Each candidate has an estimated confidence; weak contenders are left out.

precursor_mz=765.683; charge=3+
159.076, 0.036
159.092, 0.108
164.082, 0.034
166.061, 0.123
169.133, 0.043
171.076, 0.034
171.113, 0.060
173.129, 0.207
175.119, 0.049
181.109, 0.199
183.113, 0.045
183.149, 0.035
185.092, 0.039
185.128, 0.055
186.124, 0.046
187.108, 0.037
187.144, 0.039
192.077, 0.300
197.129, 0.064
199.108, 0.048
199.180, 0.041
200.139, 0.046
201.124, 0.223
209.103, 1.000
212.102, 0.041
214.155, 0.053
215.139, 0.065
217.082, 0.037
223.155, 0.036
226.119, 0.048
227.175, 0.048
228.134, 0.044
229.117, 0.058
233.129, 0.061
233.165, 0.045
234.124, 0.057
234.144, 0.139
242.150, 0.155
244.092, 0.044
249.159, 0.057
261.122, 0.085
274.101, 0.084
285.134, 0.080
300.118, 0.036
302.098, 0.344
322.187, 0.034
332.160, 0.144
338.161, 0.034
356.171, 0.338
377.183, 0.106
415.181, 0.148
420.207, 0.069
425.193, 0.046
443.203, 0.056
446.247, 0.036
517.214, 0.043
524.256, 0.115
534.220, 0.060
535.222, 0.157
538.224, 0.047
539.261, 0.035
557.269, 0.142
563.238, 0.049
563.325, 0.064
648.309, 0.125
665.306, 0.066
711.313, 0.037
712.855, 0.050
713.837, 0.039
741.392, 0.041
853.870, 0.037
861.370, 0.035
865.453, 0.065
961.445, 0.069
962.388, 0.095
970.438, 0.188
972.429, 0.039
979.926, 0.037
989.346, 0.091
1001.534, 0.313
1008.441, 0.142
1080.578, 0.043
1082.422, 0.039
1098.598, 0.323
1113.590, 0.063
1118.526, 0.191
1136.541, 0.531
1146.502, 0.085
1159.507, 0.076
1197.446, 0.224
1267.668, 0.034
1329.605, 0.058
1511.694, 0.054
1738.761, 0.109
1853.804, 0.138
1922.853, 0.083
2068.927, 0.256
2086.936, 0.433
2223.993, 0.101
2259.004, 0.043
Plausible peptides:
  AHFSISNSAEDPFIAIHADSK plus a calcium ion in place of two protons (+37.947 Da), site not determined, 0.90
Identified fragments:
159.076  SA internal
173.129  SI-CO internal
181.109  a2
183.113  SI-H2O internal
185.128  IA internal
201.124  SI internal
209.103  b2
234.144  y2
274.101  ADS internal
285.134  HF internal
322.187  AIH internal
338.161  b3-H2O
356.171  b3
420.207  y4
425.193  b4-H2O
443.203  b4
539.261  y5-H2O
557.269  y5
741.392  y7
861.370  b16-NH3(2+)
970.438  y18(2+)
1001.534  y9
1080.578  y10-H2O
1082.422  b10
1098.598  y10
1197.446  b11
1738.761  b16
1922.853  y18-NH3
2068.927  y19-H2O
2086.936  y19
2223.993  y20

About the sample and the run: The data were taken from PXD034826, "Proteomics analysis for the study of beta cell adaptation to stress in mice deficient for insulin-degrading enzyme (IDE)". Sample from Mus musculus. Sample details: strain: NOD; material: pancreatic islets. The sample was digested using trypsin. The experiment used timsTOF as its mass spectrometer. Processing: isotope clusters collapsed and converted to charge 1; other peaks left as measured.